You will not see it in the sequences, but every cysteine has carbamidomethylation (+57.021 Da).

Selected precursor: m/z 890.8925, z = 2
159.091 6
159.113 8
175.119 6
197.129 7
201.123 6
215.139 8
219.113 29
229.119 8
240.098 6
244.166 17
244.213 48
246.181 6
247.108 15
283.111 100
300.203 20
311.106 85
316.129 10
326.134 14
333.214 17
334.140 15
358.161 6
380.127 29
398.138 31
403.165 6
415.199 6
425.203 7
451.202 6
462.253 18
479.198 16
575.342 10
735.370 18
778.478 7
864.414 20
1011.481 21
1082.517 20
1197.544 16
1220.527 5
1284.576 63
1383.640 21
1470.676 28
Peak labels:
m/z 219.113: int(AF)
m/z 246.181: y_2
m/z 247.108: b_2-64
m/z 283.111: a_2
m/z 311.106: b_2
m/z 333.214: y_3
m/z 334.140: b_3-64
m/z 380.127: b_3-18
m/z 398.138: b_3
m/z 403.165: int(ECI)
m/z 462.253: y_4
m/z 479.198: b_4-18
m/z 575.342: y_5
m/z 735.370: y_6
m/z 864.414: y_7
m/z 1011.481: y_8
m/z 1082.517: y_9
m/z 1197.544: y_10
m/z 1284.576: y_11
m/z 1383.640: y_12
m/z 1470.676: y_13
Leading candidate: M[Oxidation]YSVSDAFECIESVK, 0.99
Elemental formula: C76H117N17O28S2
Precursor mass error: +0.5 ppm
Matched intensity: 74%
Protein's organism: Entamoeba histolytica
Measured neutral mass: 1779.770 Da

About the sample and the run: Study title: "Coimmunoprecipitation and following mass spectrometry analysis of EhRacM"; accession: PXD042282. The material is from Entamoeba histolytica HM-1:IMSS. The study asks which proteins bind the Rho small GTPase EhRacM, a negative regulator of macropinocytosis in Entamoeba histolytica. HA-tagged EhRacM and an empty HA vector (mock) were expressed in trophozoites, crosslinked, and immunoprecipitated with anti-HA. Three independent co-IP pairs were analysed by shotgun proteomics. Experimental condition: strain: HM-1:IMSS; material: trophozoites; genotype: HA-EhRacM overexpression; treatment: DSP crosslinking; medium: BIS medium; extract: anti-HA co-immunoprecipitation eluate. Digestion: trypsin. The instrument was Orbitrap Fusion Lumos.